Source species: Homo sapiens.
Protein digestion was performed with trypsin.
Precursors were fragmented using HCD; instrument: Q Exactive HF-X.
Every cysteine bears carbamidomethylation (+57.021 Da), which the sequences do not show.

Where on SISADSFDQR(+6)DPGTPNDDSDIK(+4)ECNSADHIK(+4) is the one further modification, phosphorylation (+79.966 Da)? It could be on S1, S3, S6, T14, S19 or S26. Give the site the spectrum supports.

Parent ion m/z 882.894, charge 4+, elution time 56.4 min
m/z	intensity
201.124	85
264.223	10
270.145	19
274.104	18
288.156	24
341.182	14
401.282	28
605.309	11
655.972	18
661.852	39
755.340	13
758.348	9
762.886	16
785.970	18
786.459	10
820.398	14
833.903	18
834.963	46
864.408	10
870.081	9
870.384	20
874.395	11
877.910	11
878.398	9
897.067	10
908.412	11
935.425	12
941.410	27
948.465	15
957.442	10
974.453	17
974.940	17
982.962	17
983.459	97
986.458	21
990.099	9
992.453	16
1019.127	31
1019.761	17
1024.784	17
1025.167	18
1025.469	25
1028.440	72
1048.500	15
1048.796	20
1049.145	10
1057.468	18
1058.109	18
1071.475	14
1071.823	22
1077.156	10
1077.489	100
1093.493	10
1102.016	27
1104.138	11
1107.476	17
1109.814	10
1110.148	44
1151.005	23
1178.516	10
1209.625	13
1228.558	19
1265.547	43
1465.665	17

The modification must be on T14, not on S19, to fit y17 3+ at 655.972, y13 2+ at 762.886 and y17 2+ at 983.459. T14 accounts for y25 3+ at 990.099, y20 2+ at 1151.005 and b11 at 1228.558, which S6 cannot do. For b3 at 288.156, y26 3+ at 1019.127 and y20 2+ at 1151.005, T14 gives a match and placement on S3 gives none. The site is T14, that is, SISADSFDQR(+6)DPGT(ph)PNDDSDIK(+4)ECNSADHIK(+4).

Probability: 98%
Peak identities: b2 at 201.124; y2 at 264.223; b3-H2O at 270.145; int. SAD at 274.104; b3 at 288.156; b4-H2O at 341.182; y3 at 401.282; y10 2+ at 605.309; y17 3+ at 655.972; y11 2+ at 661.852; y13 2+ at 762.886; y14 2+ at 820.398; y15 2+ at 877.910; precursor-H2O 4+ at 878.398; y8 at 948.465; y17-H2O 2+ at 974.453; y17-NH3 2+ at 974.940; y17 2+ at 983.459; y25 3+ at 990.099; y26 3+ at 1019.127; y27 3+ at 1057.468; y9 at 1077.489; y20-H3PO4 2+ at 1102.016; y29 3+ at 1110.148; y20 2+ at 1151.005; y10 at 1209.625; b11 at 1228.558; b14-H3PO4 at 1465.665